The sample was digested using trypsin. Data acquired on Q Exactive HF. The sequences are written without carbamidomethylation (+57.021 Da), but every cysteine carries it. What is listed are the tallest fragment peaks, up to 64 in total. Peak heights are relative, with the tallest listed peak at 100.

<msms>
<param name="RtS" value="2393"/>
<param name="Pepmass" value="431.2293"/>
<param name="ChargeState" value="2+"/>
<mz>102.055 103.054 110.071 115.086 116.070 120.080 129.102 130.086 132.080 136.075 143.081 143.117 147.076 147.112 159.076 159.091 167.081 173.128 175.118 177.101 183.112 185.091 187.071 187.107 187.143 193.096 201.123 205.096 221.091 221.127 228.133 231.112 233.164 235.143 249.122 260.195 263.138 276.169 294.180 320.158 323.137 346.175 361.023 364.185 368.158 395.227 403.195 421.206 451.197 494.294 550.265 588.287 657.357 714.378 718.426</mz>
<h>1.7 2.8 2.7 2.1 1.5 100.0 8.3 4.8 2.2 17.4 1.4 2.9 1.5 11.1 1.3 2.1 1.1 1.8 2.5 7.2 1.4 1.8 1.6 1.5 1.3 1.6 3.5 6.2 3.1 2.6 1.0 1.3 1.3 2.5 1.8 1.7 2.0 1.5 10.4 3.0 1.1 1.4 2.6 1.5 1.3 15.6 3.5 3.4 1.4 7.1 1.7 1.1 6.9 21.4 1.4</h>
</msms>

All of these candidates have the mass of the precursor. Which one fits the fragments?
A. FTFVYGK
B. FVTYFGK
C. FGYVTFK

C, sequence FGYVTFK.

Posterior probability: 99%
Fragment assignments:
m/z 120.080: imm(F)
m/z 714.378: y6
m/z 136.075: imm(Y)
m/z 395.227: y3
m/z 147.112: y1
m/z 294.180: y2
m/z 129.102: y1-H2O
m/z 177.101: a2
m/z 494.294: y4
m/z 657.357: y5
m/z 205.096: b2
m/z 130.086: y1-NH3
m/z 201.123: internal VT
m/z 421.206: internal GYVT
m/z 221.091: internal GY
m/z 320.158: internal GYV
m/z 221.127: internal TF-CO
m/z 235.143: internal YV-CO
m/z 263.138: internal YV
m/z 173.128: internal VT-CO
m/z 249.122: internal TF
m/z 550.265: b5-H2O
m/z 193.096: internal GY-CO
m/z 276.169: y2-H2O
m/z 364.185: internal YVT
m/z 183.112: internal VT-H2O
m/z 346.175: internal YVT-H2O
m/z 368.158: b3
m/z 231.112: internal TF-H2O